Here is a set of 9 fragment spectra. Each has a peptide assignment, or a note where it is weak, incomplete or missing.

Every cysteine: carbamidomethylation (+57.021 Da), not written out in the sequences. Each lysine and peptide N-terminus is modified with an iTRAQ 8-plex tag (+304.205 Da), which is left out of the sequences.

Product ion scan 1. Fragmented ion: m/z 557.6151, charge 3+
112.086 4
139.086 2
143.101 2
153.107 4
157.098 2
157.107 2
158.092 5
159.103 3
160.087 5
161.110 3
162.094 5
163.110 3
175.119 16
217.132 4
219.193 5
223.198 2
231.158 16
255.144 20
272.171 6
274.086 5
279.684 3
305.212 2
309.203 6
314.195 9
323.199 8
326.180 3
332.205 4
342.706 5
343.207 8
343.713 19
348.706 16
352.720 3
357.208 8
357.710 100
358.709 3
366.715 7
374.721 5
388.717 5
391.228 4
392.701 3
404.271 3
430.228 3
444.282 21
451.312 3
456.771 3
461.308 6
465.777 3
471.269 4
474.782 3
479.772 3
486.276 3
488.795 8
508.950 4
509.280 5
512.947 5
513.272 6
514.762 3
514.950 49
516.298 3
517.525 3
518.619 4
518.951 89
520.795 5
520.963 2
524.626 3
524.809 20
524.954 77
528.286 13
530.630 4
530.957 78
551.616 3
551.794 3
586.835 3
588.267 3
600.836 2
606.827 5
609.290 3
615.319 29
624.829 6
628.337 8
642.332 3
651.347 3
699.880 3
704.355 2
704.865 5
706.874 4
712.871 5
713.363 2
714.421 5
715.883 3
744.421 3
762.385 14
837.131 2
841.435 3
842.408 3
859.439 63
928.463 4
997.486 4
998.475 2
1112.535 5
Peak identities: 175.119 y1, 272.171 y2, 343.207 y3, 471.269 y4, 528.286 y5, 615.319 y6, 762.385 y7, 859.439 y8, 430.228 y8++, 461.308 b1, 231.158 b1++, 279.684 b2++, 323.199 b3++, 157.107 y1-H2O, 158.092 y1-NH3, 255.144 y2-NH3, 326.180 y3-NH3, 841.435 y8-H2O, 842.408 y8-NH3, 928.463 y9-H3PO4, 1112.535 y11-H3PO4, 314.195 b3-H2O++, 714.421 b4-H3PO4, 357.710 b4-H3PO4++, 479.772 b6-H3PO4++, 551.794 b8-H3PO4++, 651.347 b10-H3PO4++, 699.880 b11-H3PO4++, 524.954 precursor-H3PO4+++, 551.616 precursor-H2O+++, 112.086 imm R-NH3, 305.212 tag ion
Top hit: RPSS[Phospho]PFSGQAPR [90%] / RPS[Phospho]SPFSGQAPR [10%]
PTMs: phosphorylation on S4 | Calculated monoisotopic mass: 1669.8244 Da | Bond coverage: 11 of 11 | Observed mass: 1669.823 Da

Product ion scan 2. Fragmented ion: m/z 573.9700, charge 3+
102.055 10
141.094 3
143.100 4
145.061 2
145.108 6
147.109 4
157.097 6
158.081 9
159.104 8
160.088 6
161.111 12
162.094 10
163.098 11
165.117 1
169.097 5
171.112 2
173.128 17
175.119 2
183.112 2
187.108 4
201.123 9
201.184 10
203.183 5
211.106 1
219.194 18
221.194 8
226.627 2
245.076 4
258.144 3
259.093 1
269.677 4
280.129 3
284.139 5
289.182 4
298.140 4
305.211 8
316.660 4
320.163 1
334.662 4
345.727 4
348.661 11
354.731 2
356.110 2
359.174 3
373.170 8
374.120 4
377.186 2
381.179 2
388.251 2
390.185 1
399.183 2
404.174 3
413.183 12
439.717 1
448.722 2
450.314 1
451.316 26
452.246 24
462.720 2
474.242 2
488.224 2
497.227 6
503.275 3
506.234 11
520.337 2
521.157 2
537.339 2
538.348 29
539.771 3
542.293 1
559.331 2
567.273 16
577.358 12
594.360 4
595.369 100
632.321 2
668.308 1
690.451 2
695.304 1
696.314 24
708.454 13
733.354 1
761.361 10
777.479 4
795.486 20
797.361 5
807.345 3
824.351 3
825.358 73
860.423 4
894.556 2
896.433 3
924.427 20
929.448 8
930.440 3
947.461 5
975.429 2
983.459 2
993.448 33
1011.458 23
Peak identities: 451.316 y1, 538.348 y2, 269.677 y2++, 595.369 y3, 708.454 y4, 354.731 y4++, 795.486 y5, 894.556 y6, 452.246 b1, 567.273 b2, 696.314 b3, 825.358 b4, 924.427 b5, 1011.458 b6, 520.337 y2-H2O, 577.358 y3-H2O, 289.182 y3-H2O++, 345.727 y4-H2O++, 777.479 y5-H2O, 503.275 b2-CH4SO, 632.321 b3-CH4SO, 761.361 b4-CH4SO, 807.345 b4-H2O, 860.423 b5-CH4SO, 947.461 b6-CH4SO, 993.448 b6-H2O, 797.361 a4, 896.433 a5, 983.459 a6, 145.061 int(GS), 169.097 int(VS-H2O), 171.112 int(LG), 173.128 int(SL-CO), 183.112 int(SL-H2O), 187.108 int(VS), 201.123 int(SL), 245.076 int(DE), 258.144 int(SLG), 259.093 int(EE), 356.110 int(DEE-H2O), 374.120 int(DEE), 102.055 imm E, 305.211 tag ion
Top hit: M[Oxidation]DEEVSLGSK picked at isotope +1 [99%]
PTMs: oxidation on M1 | Calculated monoisotopic mass: 1717.9018 Da | Bond coverage: 9 of 9 | Observed mass: 1718.888 Da (M+1 peak)

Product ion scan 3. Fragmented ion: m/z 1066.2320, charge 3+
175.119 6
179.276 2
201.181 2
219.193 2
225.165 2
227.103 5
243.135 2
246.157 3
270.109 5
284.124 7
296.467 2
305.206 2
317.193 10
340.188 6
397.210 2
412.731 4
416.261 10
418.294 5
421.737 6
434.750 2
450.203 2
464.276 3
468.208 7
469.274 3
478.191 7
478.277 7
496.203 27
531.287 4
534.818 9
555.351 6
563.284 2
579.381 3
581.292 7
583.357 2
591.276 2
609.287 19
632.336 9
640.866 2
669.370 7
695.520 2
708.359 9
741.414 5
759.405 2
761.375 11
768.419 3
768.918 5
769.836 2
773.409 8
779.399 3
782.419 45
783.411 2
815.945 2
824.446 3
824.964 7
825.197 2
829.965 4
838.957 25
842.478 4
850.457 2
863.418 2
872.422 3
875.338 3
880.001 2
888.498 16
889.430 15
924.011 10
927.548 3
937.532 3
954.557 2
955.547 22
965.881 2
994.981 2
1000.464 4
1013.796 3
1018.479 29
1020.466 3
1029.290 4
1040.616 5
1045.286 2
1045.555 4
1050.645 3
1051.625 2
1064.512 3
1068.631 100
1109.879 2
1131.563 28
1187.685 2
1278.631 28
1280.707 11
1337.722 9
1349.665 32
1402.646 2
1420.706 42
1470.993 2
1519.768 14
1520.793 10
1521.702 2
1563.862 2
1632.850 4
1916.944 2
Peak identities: 175.119 y1, 246.157 y2, 317.193 y3, 416.261 y4, 531.287 y5, 632.336 y6, 761.375 y7, 889.430 y8, 1018.479 y9, 1131.563 y10, 1278.631 y11, 1349.665 y12, 1420.706 y13, 1519.768 y14, 1632.850 y15, 1064.512 y20++, 418.294 b1, 555.351 b2, 741.414 b4, 842.478 b5, 421.737 b5++, 955.547 b6, 478.277 b6++, 1068.631 b7, 534.818 b7++, 1280.707 b9, 640.866 b9++, 1337.722 b10, 669.370 b10++, 782.419 b12++, 838.957 b13++, 888.498 b14++, 924.011 b15++, 872.422 y8-NH3, 1000.464 y9-H2O, 824.446 b5-H2O, 412.731 b5-H2O++, 937.532 b6-H2O, 469.274 b6-H2O++, 773.409 b12-H2O++, 829.965 b13-H2O++, 927.548 a6, 227.103 int(PE), 243.135 int(EL), 270.109 int(PDG), 284.124 int(GPE), 340.188 int(PEL), 397.210 int(GPEL), 496.203 int(PDGPE), 609.287 int(PDGPEL)
Top hit: LHGETLLPDGPELVAAFLEQETDVAAR picked at isotope +1 [99%]
PTMs: only the fixed ones | Calculated monoisotopic mass: 3194.6766 Da | Bond coverage: 23 of 26 | Observed mass: 3195.674 Da (M+1 peak)

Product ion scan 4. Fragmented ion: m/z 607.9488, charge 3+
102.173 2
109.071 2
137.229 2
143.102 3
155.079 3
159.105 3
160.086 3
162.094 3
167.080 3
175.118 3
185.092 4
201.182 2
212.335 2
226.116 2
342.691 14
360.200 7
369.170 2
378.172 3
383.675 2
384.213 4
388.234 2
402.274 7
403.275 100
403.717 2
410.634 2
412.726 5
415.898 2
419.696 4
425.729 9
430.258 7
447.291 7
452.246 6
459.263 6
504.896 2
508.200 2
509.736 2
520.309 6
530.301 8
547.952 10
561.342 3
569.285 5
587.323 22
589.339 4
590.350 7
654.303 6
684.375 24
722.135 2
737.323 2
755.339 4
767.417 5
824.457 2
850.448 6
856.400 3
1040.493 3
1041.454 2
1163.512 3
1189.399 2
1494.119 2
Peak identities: 175.118 y1, 360.200 y3, 459.263 y4, 530.301 y5, 587.323 y6, 684.375 y7, 342.691 y7++, 452.246 b1, 767.417 y8-H2O, 384.213 y8-H2O++, 226.116 int(PGA)
Top hit: M[Oxidation]S[Phospho]N[Deamidated]TTTTPGAVQGR [55%] / M[Oxidation]SNTTTT[Phospho]PGAVQGR picked at isotope +1 [25%]
Observed mass: 1820.825 Da

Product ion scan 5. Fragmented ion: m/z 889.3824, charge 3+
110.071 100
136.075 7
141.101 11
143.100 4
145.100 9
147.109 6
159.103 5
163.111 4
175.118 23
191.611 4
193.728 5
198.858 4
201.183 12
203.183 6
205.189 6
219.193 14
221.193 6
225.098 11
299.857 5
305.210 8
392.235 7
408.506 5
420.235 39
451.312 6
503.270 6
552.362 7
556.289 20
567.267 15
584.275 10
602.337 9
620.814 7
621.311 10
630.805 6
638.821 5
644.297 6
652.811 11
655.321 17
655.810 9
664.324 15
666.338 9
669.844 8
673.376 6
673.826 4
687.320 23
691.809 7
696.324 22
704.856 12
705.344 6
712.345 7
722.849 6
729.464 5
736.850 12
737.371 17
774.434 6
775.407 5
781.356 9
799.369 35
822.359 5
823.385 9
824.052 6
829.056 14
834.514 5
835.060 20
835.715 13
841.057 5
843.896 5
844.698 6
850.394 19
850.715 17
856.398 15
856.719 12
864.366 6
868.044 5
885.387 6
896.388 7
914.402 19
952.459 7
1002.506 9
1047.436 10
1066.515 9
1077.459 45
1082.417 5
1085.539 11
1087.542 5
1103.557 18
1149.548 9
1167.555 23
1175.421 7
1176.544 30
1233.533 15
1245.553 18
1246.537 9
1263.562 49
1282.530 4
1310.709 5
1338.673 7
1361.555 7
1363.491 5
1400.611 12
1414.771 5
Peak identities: 175.118 y1, 556.289 y4, 1175.421 y9, 1361.555 y11, 420.235 b1, 567.267 b2, 666.338 b3, 737.371 b4, 952.459 b6, 1066.515 b7, 1167.555 b8, 652.811 b9++, 696.324 b10++, 712.345 y6-H3PO4, 799.369 y7-H3PO4, 914.402 y8-H3PO4, 1077.459 y9-H3PO4, 1176.544 y10-H3PO4, 1263.562 y11-H3PO4, 1400.611 y12-H3PO4, 503.270 b2-CH4SO, 602.337 b3-CH4SO, 673.376 b4-CH4SO, 1002.506 b7-CH4SO, 1103.557 b8-CH4SO, 1149.548 b8-H2O, 644.297 b9-NH3++, 687.320 b10-H2O++, 736.850 b11-H2O++, 392.235 a1, 856.398 precursor-H3PO4+++, 225.098 int(HS), 110.071 imm H, 136.075 imm Y, 305.210 tag ion
Top hit: DM[Oxidation]VATNNTHSVYDSSS[Phospho]SFFR picked at isotope +1 [45%] / DM[Oxidation]VATNNTHSVYDSS[Phospho]SSFFR picked at isotope +1 [30%] / DM[Oxidation]VATNNTHSVYDS[Phospho]SSSFFR picked at isotope +1 [5%] / DM[Oxidation]VATNNTHSVYDSSSS[Phospho]FFR picked at isotope +1 [5%]
Observed mass: 2665.125 Da (M+1 peak)

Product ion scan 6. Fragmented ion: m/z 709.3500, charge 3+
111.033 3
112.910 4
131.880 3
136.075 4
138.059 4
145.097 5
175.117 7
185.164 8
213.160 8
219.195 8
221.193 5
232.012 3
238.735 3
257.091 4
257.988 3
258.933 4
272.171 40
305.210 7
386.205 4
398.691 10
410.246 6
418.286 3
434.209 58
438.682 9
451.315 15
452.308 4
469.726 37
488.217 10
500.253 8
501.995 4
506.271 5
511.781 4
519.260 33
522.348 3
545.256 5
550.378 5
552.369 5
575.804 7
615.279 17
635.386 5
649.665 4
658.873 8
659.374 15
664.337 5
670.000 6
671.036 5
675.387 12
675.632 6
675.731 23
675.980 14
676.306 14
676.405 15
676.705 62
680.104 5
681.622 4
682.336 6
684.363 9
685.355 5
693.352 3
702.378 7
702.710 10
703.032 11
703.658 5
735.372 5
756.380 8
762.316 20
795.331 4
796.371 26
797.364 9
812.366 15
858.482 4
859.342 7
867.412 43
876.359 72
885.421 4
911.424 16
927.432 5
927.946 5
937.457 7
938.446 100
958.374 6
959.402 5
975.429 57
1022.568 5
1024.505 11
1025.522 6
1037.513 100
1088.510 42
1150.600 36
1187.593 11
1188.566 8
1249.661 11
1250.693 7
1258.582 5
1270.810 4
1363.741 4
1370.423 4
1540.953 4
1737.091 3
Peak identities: 175.117 y1, 272.171 y2, 500.253 y4, 615.279 y5, 762.316 y6, 876.359 y7, 438.682 y7++, 975.429 y8, 488.217 y8++, 1088.510 y9, 1187.593 y10, 682.336 b3, 796.371 b4, 867.412 b5, 938.446 b6, 1037.513 b7, 1150.600 b8, 1249.661 b9, 812.366 y7-CH4SO, 859.342 y7-NH3, 911.424 y8-CH4SO, 1024.505 y9-CH4SO, 185.164 int(VI-CO), 213.160 int(VI), 305.210 tag ion
Top hit: FDDNAAVIVNM[Oxidation]DNNPR picked at isotope +1 [99%]
PTMs: oxidation on M11 | Calculated monoisotopic mass: 2124.0213 Da | Bond coverage: 12 of 15 | Observed mass: 2125.028 Da (M+1 peak)

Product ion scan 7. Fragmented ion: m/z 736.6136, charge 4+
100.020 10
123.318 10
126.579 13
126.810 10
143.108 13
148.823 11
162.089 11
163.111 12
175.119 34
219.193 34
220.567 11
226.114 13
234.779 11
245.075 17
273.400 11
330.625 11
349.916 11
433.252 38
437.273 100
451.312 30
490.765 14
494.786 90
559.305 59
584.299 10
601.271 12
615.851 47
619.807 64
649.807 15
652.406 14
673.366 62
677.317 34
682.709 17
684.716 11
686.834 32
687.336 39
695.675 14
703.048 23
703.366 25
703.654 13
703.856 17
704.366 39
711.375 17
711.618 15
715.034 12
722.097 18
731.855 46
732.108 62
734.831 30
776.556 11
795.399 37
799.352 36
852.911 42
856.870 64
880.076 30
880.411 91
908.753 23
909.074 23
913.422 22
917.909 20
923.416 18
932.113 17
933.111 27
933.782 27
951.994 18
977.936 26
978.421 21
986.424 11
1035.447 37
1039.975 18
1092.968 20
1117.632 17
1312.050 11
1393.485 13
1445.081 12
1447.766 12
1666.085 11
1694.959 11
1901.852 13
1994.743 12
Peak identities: 175.119 y1, 433.252 y4++, 490.765 y5++, 619.807 y7++, 677.317 y8++, 734.831 y9++, 799.352 y10++, 856.870 y11++, 913.422 y12++, 977.936 y13++, 1035.447 y14++, 1092.968 y15++, 437.273 b5++, 494.786 b6++, 1117.632 b7, 559.305 b7++, 615.851 b8++, 673.366 b9++, 795.399 b11++, 852.911 b12++, 731.855 precursor-H2O++++, 732.108 precursor-NH3++++, 245.075 int(DE)
Top hit: RLAIDDELDEDDEEDEKER picked at isotope +1 [99%]
PTMs: only the fixed ones | Calculated monoisotopic mass: 2941.4250 Da | Bond coverage: 12 of 18 | Observed mass: 2942.425 Da (M+1 peak)

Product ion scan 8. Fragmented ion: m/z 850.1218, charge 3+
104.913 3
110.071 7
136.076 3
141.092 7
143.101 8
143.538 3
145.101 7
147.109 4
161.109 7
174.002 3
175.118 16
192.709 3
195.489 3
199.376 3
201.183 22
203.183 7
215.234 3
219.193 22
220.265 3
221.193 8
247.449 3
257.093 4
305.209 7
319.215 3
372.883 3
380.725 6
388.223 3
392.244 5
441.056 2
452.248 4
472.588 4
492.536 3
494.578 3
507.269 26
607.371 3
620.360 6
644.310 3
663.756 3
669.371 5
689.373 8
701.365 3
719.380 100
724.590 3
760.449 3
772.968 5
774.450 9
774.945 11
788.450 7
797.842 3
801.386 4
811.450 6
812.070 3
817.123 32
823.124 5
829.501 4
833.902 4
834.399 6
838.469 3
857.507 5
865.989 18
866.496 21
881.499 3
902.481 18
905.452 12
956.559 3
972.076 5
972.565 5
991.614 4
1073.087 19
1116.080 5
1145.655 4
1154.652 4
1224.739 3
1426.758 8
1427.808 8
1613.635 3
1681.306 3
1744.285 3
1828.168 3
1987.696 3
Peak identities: 175.118 y1, 388.223 y3, 719.380 y6, 834.399 y7, 905.452 y8, 669.371 y9++, 774.450 y11++, 392.244 b1, 507.269 b2, 620.360 b3, 701.365 y6-H2O, 689.373 b4-H3PO4, 788.450 b5-H3PO4, 902.481 b6-H3PO4, 772.968 b9-H3PO4++, 865.989 b11-H3PO4++, 817.123 precursor-H3PO4+++, 829.501 int(PLKAD), 305.209 tag ion, 774.945 y11++ iso1, 866.496 b11-H3PO4++ iso1
Top hit: SDIS[Phospho]VNPLKADPSFVNR picked at isotope +1 [99%]
PTMs: phosphorylation on S4 | Calculated monoisotopic mass: 2546.3355 Da | Bond coverage: 10 of 16 | Observed mass: 2547.344 Da (M+1 peak)

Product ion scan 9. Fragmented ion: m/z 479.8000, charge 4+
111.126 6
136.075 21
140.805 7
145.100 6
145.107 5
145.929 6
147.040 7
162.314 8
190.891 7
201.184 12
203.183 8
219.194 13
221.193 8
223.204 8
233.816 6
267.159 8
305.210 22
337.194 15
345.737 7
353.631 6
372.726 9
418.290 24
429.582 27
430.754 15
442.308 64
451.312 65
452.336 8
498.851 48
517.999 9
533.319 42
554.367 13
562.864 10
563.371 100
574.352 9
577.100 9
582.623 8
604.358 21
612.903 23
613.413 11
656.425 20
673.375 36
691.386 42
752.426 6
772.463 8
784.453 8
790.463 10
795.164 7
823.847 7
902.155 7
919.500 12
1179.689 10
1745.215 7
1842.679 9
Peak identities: 451.312 y1, 442.308 y2++, 498.851 y3++, 563.371 y4++, 612.903 y5++, 656.425 y6++, 418.290 b1, 533.319 b2, 604.358 b3, 691.386 b4, 790.463 b5, 919.500 b6, 554.367 y4-H2O++, 673.375 b4-H2O, 305.210 tag ion
Top hit: LDASVELKK picked at isotope +1 [99%]
PTMs: only the fixed ones | Calculated monoisotopic mass: 1914.1918 Da | Bond coverage: 8 of 8 | Observed mass: 1915.171 Da (M+1 peak)

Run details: Species of origin: Phaeodactylum tricornutum. Enzyme: trypsin. MS used: LTQ Orbitrap Velos.